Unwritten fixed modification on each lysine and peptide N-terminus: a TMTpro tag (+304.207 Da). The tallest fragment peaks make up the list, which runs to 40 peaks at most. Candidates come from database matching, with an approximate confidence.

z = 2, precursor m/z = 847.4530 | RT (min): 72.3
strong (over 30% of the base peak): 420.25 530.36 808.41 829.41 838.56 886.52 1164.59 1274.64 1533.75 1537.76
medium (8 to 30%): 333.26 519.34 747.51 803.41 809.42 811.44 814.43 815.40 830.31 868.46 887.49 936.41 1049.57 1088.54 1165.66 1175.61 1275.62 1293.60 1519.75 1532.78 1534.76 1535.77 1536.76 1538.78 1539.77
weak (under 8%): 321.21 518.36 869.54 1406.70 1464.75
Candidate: DVSSDQLDEILR - near certain, 99%
PTMs: only the fixed ones; Chemical formula: C65[13C]7H121N17[15N]2O27; Monoisotopic mass: 1692.8855 Da; Mass error: +3.5 ppm; Cleavages seen: 10 of 11; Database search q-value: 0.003
Fragment annotation:
b1 420.25
b2 519.34
y4 530.36
b5 808.41
b5 M+1 809.42
precursor-18^2 838.56
y7-18 868.46
y7 886.52
y7 M+1 887.49
b6 936.41
b7 1049.57
y9 1088.54
b8 1164.59
b8 M+1 1165.66
y10 1175.61
y11 1274.64
b9 1293.60
b10 1406.70
b11 1519.75

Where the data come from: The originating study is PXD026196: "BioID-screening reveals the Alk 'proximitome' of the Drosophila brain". Sample source (organism): Drosophila melanogaster. Streptavidin pull-down of biotinylated proteins from larval brains, on-bead LysC/trypsin digestion, TMTpro labelling, high-pH reversed-phase fractionation; nanoLC C18 on Orbitrap Fusion Lumos, data-dependent SPS-MS3 reporter quantitation. Conditions of this sample: material: larval brain; extract: streptavidin pull-down of biotinylated proteins. Proteolysis was carried out with trypsin. The measurements used Orbitrap Fusion Lumos as the mass spectrometer and CID for fragmentation. Fragments were measured at unit resolution, so match them within 0.5 m/z.